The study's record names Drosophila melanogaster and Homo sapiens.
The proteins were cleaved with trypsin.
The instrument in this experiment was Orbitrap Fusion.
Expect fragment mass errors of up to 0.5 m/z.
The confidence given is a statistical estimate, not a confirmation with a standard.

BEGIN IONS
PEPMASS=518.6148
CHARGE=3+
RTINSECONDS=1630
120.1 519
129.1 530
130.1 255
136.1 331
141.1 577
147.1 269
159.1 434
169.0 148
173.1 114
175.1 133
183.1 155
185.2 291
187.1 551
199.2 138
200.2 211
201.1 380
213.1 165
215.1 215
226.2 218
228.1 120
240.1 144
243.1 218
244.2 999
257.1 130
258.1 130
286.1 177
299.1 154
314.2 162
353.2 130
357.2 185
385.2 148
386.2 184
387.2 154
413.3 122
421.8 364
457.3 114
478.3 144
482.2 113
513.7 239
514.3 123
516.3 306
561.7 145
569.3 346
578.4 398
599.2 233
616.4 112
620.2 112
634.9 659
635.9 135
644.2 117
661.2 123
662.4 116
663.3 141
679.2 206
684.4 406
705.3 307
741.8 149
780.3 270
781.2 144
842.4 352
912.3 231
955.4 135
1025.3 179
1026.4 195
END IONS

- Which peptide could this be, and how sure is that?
  ADVLEALHSNFLPK
P(correct): 0.99

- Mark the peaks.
  immonium F = 120.1 | y1-H2O = 129.1 | y1 = 147.1 | a2 = 159.1 | b2-H2O = 169.0 | b2 = 187.1 | y2-H2O = 226.2 | y2 = 244.2 | a3 = 258.1 | b3 = 286.1 | y6 2+ = 353.2 | y3 = 357.2 | y7 2+ = 421.8 | y8 2+ = 478.3 | y9 2+ = 513.7 | y10 2+ = 578.4 | b6 or b11 2+ = 599.2 | y11 2+ = 634.9 | y12 2+ = 684.4 | y6 = 705.3 | y13 2+ = 741.8 | y7 = 842.4 | y8 = 955.4 | y9 = 1026.4

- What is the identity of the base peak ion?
  The m/z 244.2 peak is y2, meaning the last 2 residues (PK), charge 1+.

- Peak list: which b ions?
  b2 and b3.

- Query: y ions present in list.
  y1, y2, y3, y6, y7, y8, y9, y10, y11, y12 and y13.